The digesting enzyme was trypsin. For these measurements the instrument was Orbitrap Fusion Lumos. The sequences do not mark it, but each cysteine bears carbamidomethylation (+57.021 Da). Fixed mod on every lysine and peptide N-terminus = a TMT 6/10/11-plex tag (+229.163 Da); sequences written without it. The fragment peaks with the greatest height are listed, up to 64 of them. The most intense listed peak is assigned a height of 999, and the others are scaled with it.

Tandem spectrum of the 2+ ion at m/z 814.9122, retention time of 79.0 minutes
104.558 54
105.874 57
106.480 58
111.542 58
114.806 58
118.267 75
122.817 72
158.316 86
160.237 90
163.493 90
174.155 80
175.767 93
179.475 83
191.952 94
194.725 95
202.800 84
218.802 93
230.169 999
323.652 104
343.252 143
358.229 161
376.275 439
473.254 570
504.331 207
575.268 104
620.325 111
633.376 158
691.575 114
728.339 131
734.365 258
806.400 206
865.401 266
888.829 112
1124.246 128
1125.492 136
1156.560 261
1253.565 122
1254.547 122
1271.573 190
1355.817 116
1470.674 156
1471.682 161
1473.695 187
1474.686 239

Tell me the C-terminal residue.
K, lysine.

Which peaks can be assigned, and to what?
230.169,whole tag
473.254,b_2
376.275,y_1
865.401,b_5
1156.560,y_7
734.365,b_4
504.331,y_2
806.400,prec-NH3 2+
1271.573,y_8
358.229,b_1
633.376,y_3
1125.492,b_7
1253.565,b_8
1254.547,y_8-NH3
620.325,b_3

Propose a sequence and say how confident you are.
QDFNMMEQK
Reliability: high

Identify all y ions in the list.
y1, y2, y3, y7 and y8.